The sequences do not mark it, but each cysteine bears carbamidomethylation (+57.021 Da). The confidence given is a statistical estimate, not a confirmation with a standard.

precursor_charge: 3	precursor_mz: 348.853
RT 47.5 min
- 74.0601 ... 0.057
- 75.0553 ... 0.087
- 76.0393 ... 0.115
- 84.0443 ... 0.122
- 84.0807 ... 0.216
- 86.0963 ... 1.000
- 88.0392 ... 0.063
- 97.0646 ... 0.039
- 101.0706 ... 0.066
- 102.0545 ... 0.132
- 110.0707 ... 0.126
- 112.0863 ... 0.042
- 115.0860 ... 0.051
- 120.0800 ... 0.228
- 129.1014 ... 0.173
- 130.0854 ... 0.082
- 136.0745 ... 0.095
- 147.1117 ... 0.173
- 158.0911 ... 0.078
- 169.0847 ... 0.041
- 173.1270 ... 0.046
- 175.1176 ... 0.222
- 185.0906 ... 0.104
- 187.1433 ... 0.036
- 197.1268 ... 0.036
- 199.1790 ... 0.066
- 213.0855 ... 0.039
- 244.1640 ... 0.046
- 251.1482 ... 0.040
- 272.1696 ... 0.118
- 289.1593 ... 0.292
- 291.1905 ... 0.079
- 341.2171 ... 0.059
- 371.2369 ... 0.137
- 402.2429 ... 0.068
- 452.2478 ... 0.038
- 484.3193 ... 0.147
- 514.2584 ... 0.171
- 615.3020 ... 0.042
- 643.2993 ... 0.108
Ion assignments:
ion	m/z
y_1+	175.1176
y_3+	289.1593
y_4+	402.2429
b_4+	514.2584
b_5+	643.2993
y_1-NH3+	158.0911
a_3+	371.2369
a_5+	615.3020
E-H2O immonium	84.0443
L/I immonium	86.0963
D immonium	88.0392
E immonium	102.0545
R-NH3 immonium	112.0863
ID: RLEDELGGR
How sure: very high
Formula: C42H73N15O16
Theoretical neutral mass: 1043.5360 Da
Bond coverage: 4 of 8
Taxon: Mus musculus
Observed mass: 1043.537 Da

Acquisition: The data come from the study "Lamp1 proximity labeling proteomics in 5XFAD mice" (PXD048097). The sample comes from Mus musculus. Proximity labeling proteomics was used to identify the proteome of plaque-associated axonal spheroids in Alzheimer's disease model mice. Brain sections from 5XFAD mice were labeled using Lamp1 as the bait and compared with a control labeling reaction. Conditions of this sample: treatment: proximity labeling with Lamp1 bait. Protease used: trypsin. Instrument used: Q Exactive. Fragmentation used: HCD.